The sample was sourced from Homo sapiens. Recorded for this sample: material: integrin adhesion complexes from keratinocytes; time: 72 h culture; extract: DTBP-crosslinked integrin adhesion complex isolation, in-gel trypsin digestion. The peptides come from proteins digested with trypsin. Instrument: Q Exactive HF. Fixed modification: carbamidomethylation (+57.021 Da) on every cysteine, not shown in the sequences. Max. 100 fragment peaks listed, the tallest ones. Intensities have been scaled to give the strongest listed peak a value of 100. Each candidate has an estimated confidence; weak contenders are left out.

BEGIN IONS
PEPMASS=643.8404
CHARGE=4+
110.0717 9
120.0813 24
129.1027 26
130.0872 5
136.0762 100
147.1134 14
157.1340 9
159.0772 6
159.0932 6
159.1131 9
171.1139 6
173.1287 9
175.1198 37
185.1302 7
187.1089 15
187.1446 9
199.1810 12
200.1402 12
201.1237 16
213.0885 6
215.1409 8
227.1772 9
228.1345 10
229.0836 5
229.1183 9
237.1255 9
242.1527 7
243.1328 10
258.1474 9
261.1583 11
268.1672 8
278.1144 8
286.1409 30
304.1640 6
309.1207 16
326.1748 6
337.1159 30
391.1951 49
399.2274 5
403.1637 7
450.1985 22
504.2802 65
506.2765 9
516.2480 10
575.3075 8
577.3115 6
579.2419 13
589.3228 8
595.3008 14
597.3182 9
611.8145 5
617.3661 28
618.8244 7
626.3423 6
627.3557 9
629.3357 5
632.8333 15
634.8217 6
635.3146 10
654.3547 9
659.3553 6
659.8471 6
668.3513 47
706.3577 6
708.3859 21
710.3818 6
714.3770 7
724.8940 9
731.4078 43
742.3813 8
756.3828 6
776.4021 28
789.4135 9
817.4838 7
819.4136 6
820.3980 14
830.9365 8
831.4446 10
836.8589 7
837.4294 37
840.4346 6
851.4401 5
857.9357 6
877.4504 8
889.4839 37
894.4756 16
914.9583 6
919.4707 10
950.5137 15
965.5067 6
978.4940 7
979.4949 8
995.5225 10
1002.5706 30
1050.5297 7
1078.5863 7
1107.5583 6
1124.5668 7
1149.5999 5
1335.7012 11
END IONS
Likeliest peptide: VSVGIHKEDIDAAIETYNLLSER 0.99
Modified residues: none
Molecular formula: C112H182N30O39
Share of listed intensity explained: 52%
Order not fixed by the main ion series: V1-S2, V3-I5, H6-D9
Fragment assignments: 175.1198 y1, 304.1640 y2, 391.1951 y3, 504.2802 y4, 617.3661 y5, 731.4078 y6, 894.4756 y7, 995.5225 y8, 1124.5668 y9, 706.3577 y18³⁺, 187.1089 b2, 965.5067 b9, 1078.5863 b10, 597.3182 b11²⁺, 632.8333 b12²⁺, 1335.7012 b13, 668.3513 b13²⁺, 724.8940 b14²⁺, 789.4135 b15²⁺, 978.4940 b18²⁺, 714.3770 y6-NH3, 877.4504 y7-NH3, 1050.5297 y18-NH3²⁺, 268.1672 b3-H2O, 830.9365 b16-H2O²⁺, 159.1131 a2, 157.1340 int. AI-CO, 171.1139 int. GI, 173.1287 int. LS-CO, 185.1302 int. AI, 199.1810 int. LL-CO, 200.1402 int. NL-CO, 201.1237 int. LS, 215.1409 int. IE-CO, 227.1772 int. LL, 228.1345 int. NL, 229.1183 int. DI, 243.1328 int. IE, 258.1474 int. KE, 278.1144 int. YN, 110.0717 immonium H, 136.0762 immonium Y, 831.4446 b16-H2O²⁺+i